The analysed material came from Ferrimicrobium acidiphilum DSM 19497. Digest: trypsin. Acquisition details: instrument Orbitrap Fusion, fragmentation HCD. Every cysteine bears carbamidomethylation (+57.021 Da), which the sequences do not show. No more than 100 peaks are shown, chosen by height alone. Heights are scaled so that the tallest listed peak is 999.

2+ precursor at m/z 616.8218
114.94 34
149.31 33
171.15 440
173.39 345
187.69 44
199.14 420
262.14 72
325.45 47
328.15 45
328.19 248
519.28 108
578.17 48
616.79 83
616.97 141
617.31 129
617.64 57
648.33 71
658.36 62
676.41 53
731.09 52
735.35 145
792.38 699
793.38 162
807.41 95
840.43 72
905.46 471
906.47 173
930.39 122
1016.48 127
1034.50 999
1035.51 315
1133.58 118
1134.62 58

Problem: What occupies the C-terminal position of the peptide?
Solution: That is lysine (K).

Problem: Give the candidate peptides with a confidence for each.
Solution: VVELGSQ(deam)GSIDK
Estimated probability: 0.98

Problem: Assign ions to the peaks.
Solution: y2 +DK 262.14; y5 +GSI 519.28; y6 +Q(deam) 648.33; y7 +S 735.35; y8 +G 792.38; y9 +L 905.46; y10 +E 1034.50; y11 +V 1133.58; b2 +VV 199.14; b3 +E 328.19; y10-H2O 1016.48; a2 171.15; y8 isotope 793.38; y9 isotope 906.47; y10 isotope 1035.51

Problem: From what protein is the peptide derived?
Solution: GlmZ(SRNA)-inactivating NTPase (FEAC_13560, A0A0D8FV89), residues 41 to 52.

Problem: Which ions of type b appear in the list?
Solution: b2 and b3.

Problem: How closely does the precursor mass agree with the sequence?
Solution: Computed m/z 616.8221, giving -0.4 ppm error.